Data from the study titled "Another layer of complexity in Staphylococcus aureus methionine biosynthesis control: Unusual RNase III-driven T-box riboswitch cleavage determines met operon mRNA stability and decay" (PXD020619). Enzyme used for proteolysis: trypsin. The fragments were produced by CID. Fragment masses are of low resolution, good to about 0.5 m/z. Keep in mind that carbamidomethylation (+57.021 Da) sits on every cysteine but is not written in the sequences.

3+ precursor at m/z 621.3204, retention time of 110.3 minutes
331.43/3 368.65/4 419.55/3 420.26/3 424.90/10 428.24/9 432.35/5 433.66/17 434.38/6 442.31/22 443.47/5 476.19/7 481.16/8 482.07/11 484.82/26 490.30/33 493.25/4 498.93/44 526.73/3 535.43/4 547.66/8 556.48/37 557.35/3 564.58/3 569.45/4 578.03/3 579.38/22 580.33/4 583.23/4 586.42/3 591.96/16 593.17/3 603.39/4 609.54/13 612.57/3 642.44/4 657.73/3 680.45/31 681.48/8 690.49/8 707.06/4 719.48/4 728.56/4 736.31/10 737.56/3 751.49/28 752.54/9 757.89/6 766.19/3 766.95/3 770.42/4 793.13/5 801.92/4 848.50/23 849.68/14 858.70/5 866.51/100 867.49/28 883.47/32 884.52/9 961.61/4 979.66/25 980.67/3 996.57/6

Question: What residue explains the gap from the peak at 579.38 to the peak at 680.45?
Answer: The observed gap, 101.07, agrees with the residue mass of threonine (T), 101.05.

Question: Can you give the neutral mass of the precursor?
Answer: Using (m/z − 1.00728) × 3, the mass is 1860.939 Da.

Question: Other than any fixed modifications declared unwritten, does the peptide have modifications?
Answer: Nope.

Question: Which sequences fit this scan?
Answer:
* LNHQQDFIDATFTALK (confidence 99%)

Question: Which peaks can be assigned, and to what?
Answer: y8-H2O++ 424.90, y4 432.35, b7++ 442.31, y9++ 490.30, b4 493.25, b8++ 498.93, b9++ 556.48, y5 579.38, y5 isotope 580.33, b10++ 591.96, b5-H2O 603.39, b11++ 642.44, y6 680.45, y6 isotope 681.48, b6 736.31, y7 751.49, y7 isotope 752.54, b14++ 801.92, y8-H2O 848.50, y8-H2O isotope 849.68, y8 866.51, y8 isotope 867.49, b7 883.47, b7 isotope 884.52, y9-H2O 961.61, y9 979.66, y9 isotope 980.67, b8 996.57

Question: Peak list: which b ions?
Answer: b4, b6, b7, b8, b9, b10, b11 and b14.

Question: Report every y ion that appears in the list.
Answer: y4, y5, y6, y7, y8 and y9.

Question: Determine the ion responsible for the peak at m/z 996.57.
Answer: Identity of m/z 996.57: b8 - the first 8 residues (LNHQQDFI), charge 1+.

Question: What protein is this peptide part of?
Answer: Uncharacterized protein (NWMN_0647, A0A0H3K6N5), residues 61 to 76.